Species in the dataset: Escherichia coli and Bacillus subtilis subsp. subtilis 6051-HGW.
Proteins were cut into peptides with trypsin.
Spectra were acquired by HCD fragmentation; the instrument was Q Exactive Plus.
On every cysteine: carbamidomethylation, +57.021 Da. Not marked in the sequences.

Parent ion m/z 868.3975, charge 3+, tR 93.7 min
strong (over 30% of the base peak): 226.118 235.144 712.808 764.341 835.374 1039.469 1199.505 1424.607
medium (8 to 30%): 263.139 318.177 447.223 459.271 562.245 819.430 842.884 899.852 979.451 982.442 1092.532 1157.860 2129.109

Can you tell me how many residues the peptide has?
23 amino acid residues.

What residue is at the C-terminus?
K (lysine).

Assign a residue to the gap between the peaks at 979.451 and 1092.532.
A residue mass of 113.084, that of leucine or isoleucine (L/I), matches the observed gap of 113.081.

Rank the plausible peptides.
{"YVSLDQLCLSPQCGFASTEEGNK": "99%"}

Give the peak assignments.
712.81: y13^2; 226.12: PQ internal; 835.37: y8; 764.34: y7; 1199.51: y11; 1424.61: y13; 1039.47: y10; 235.14: a2; 819.43: b7; 982.44: y9; 447.22: y4; 318.18: y3; 979.45: b8; 1092.53: b9; 263.14: b2